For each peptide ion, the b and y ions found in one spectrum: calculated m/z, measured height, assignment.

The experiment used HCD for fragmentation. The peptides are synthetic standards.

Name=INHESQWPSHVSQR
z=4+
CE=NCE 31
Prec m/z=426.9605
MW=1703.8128
idx | m/z | RelativeIntensity | annotation
1 | 175.119 | 25 | y1
2 | 228.134 | 1 | b2
3 | 247.622 | 3 | b4^2
4 | 270.812 | 7 | y7^3
5 | 291.138 | 3 | b5^2
6 | 303.178 | 3 | y2
7 | 313.672 | 54 | y5^2
8 | 332.839 | 5 | y8^3
9 | 355.167 | 7 | b6^2
10 | 357.188 | 28 | y6^2
11 | 365.193 | 12 | b3
12 | 390.210 | 40 | y3
13 | 405.714 | 100 | y7^2
14 | 448.206 | 3 | b7^2
15 | 489.278 | 47 | y4
16 | 493.236 | 6 | y12^3
17 | 494.236 | 16 | b4
18 | 498.754 | 25 | y8^2
19 | 531.250 | 17 | y13^3
20 | 606.299 | 5 | y10^2
21 | 626.337 | 21 | y5
22 | 670.821 | 1 | y11^2
23 | 709.326 | 12 | b6
24 | 713.369 | 28 | y6
25 | 739.350 | 7 | y12^2
26 | 810.422 | 19 | y7
27 | 895.406 | 1 | b7
28 | 996.501 | 2 | y8
29 | 1124.560 | 1 | y9
30 | 1211.592 | 1 | y10

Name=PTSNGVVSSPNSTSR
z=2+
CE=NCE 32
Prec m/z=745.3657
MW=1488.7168
idx | m/z | RelativeIntensity | annotation
1 | 175.119 | 7 | y1
2 | 199.108 | 28 | b2
3 | 262.151 | 5 | y2
4 | 286.140 | 8 | b3
5 | 363.199 | 2 | y3
6 | 400.183 | 10 | b4
7 | 450.231 | 1 | y4
8 | 457.204 | 9 | b5
9 | 517.267 | 1 | y10^2
10 | 556.273 | 15 | b6
11 | 564.274 | 2 | y5
12 | 646.315 | 1 | y13^2
13 | 655.341 | 7 | b7
14 | 661.326 | 30 | y6
15 | 696.839 | 2 | y14^2
16 | 742.373 | 2 | b8
17 | 748.358 | 22 | y7
18 | 829.405 | 2 | b9
19 | 835.390 | 82 | y8
20 | 934.459 | 100 | y9
21 | 1033.527 | 18 | y10
22 | 1040.501 | 1 | b11
23 | 1090.549 | 20 | y11
24 | 1127.533 | 1 | b12
25 | 1204.592 | 14 | y12
26 | 1291.624 | 27 | y13
27 | 1392.671 | 10 | y14

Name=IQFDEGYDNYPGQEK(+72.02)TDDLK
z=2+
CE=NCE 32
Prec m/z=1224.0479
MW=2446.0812
idx | m/z | RelativeIntensity | annotation
1 | 147.113 | 8 | y1
2 | 242.150 | 60 | b2
3 | 260.197 | 13 | y2
4 | 375.224 | 7 | y3
5 | 389.218 | 6 | b3
6 | 490.251 | 13 | y4
7 | 504.245 | 4 | b4
8 | 591.298 | 30 | y5
9 | 633.288 | 11 | b5
10 | 740.352 | 2 | y12^2
11 | 791.415 | 13 | y6
12 | 853.373 | 4 | b7
13 | 920.457 | 14 | y7
14 | 968.400 | 21 | b8
15 | 972.429 | 6 | y16^2
16 | 1048.516 | 2 | y8
17 | 1082.443 | 2 | b9
18 | 1094.453 | 3 | b18^2
19 | 1105.537 | 15 | y9
20 | 1202.590 | 100 | y10
21 | 1245.506 | 7 | b10
22 | 1365.653 | 8 | y11
23 | 1479.696 | 15 | y12
24 | 1594.723 | 7 | y13

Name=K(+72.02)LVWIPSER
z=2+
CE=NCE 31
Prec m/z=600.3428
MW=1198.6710
idx | m/z | RelativeIntensity | annotation
1 | 175.119 | 18 | y1
2 | 304.162 | 1 | y2
3 | 314.207 | 49 | b2
4 | 391.194 | 3 | y3
5 | 394.208 | 1 | y6^2
6 | 413.276 | 49 | b3
7 | 443.743 | 1 | y7^2
8 | 488.246 | 78 | y4
9 | 500.285 | 3 | y8^2
10 | 599.355 | 9 | b4
11 | 601.330 | 44 | y5
12 | 787.410 | 84 | y6
13 | 886.478 | 100 | y7
14 | 999.562 | 11 | y8
15 | 1025.567 | 1 | b8

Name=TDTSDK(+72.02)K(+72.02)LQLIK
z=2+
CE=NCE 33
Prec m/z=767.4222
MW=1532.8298
idx | m/z | RelativeIntensity | annotation
1 | 147.113 | 82 | y1
2 | 217.082 | 100 | b2
3 | 260.197 | 50 | y2
4 | 318.130 | 22 | b3
5 | 373.281 | 46 | y3
6 | 501.340 | 46 | y4
7 | 507.832 | 10 | y7^2
8 | 565.345 | 7 | y8^2
9 | 614.424 | 60 | y5
10 | 659.385 | 6 | y10^2
11 | 720.305 | 10 | b6
12 | 814.540 | 69 | y6
13 | 920.421 | 11 | b7
14 | 1014.656 | 50 | y7
15 | 1033.505 | 6 | b8
16 | 1129.683 | 52 | y8
17 | 1161.563 | 5 | b9
18 | 1216.715 | 75 | y9
19 | 1274.647 | 6 | b10
20 | 1317.762 | 31 | y10

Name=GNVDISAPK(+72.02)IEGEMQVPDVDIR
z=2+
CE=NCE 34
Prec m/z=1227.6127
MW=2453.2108
idx | m/z | RelativeIntensity | annotation
1 | 172.072 | 22 | b2
2 | 175.119 | 29 | y1
3 | 288.203 | 100 | y2
4 | 386.167 | 22 | b4
5 | 403.230 | 8 | y3
6 | 499.251 | 11 | b5
7 | 502.298 | 31 | y4
8 | 586.283 | 8 | b6
9 | 657.320 | 8 | b7
10 | 714.378 | 77 | y6
11 | 813.446 | 17 | y7
12 | 941.505 | 8 | y8
13 | 1072.546 | 16 | y9
14 | 1258.610 | 24 | y11
15 | 1387.652 | 26 | y12
16 | 1500.736 | 10 | y13
17 | 1797.905 | 56 | y15
18 | 1868.942 | 8 | y16
19 | 1955.974 | 14 | y17

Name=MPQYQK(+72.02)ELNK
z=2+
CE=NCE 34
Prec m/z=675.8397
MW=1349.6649
idx | m/z | RelativeIntensity | annotation
1 | 147.113 | 32 | y1
2 | 229.101 | 12 | b2
3 | 261.156 | 37 | y2
4 | 357.159 | 23 | b3
5 | 374.240 | 23 | y3
6 | 503.282 | 24 | y4
7 | 610.320 | 100 | y9^2
8 | 648.281 | 8 | b5
9 | 703.398 | 30 | y5
10 | 831.457 | 24 | y6
11 | 848.397 | 9 | b6
12 | 994.520 | 90 | y7
13 | 1122.579 | 29 | y8
14 | 1219.632 | 28 | y9

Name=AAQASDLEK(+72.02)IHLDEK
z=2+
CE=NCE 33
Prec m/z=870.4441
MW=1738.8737
idx | m/z | RelativeIntensity | annotation
1 | 143.081 | 24 | b2
2 | 147.113 | 100 | y1
3 | 271.140 | 57 | b3
4 | 276.155 | 26 | y2
5 | 342.177 | 22 | b4
6 | 391.182 | 24 | y3
7 | 429.209 | 10 | b5
8 | 504.266 | 21 | y4
9 | 544.236 | 6 | b6
10 | 641.325 | 63 | y5
11 | 657.320 | 9 | b7
12 | 754.409 | 22 | y6
13 | 786.363 | 5 | b8
14 | 954.525 | 30 | y7
15 | 1083.568 | 26 | y8
16 | 1196.652 | 19 | y9
17 | 1236.622 | 6 | b11
18 | 1311.679 | 17 | y10
19 | 1398.711 | 48 | y11
20 | 1469.748 | 27 | y12